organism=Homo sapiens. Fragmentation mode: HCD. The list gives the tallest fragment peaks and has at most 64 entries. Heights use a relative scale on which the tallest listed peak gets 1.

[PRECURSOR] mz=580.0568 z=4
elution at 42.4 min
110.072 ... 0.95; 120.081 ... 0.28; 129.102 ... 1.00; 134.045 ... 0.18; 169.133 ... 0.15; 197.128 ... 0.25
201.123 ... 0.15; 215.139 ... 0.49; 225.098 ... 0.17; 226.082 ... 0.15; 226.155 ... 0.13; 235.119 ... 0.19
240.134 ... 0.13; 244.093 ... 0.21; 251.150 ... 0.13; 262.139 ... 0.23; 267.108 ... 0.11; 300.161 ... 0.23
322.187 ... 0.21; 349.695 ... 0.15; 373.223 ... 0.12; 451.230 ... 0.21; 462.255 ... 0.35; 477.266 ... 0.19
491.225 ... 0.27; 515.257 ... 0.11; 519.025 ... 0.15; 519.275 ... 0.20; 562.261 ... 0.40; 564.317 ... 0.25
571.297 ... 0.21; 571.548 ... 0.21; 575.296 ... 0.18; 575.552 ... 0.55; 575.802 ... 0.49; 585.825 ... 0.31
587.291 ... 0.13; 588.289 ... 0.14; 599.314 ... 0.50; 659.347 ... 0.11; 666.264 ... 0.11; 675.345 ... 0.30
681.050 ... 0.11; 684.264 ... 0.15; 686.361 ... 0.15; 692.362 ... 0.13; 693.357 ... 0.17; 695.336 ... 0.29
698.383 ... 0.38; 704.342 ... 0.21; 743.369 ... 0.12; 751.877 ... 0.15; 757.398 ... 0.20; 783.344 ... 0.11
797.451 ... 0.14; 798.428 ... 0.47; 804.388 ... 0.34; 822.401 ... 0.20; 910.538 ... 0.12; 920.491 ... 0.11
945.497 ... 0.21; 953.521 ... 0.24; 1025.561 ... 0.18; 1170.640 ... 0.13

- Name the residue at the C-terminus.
  The residue is aspartate (D).

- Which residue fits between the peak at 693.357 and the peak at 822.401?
  Taking the difference yields 129.044, in agreement with glutamate (E), residue mass 129.043.

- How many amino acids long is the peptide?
  20 amino acid residues.

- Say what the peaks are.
  134.045 → y1
262.139 → y2
462.255 → y4
599.314 → y5
300.161 → y5^2
698.383 → y6
349.695 → y6^2
797.451 → y7
910.538 → y8
1025.561 → y9
692.362 → y18^3
693.357 → b6
822.401 → b7
704.342 → b12^2
491.225 → b4-H2O
562.261 → b5-H2O
675.345 → b6-H2O
804.388 → b7-H2O
588.289 → b10-H2O^2
695.336 → b12-H2O^2
751.877 → b13-H2O^2
215.139 → a2
575.552 → parent-H2O^4
575.802 → parent-NH3^4
201.123 → internal SL
225.098 → internal HS
226.082 → internal NE-H2O
244.093 → internal NE
267.108 → internal EH
322.187 → internal HAL
451.230 → internal LEHA
110.072 → imm. H

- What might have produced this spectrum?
  ELEHALEKNEVDLVVHSLKD
Confidence: very strong, 99%

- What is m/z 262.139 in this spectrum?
  Peak at m/z 262.139, assigned y2: the last 2 residues (KD), charge 1+.

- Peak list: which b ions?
  b6, b7 and b12.

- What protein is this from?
  Porphobilinogen deaminase (HMBS, P08397), residues 80 to 99.

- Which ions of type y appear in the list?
  y1, y2, y4, y5, y6, y7, y8, y9 and y18.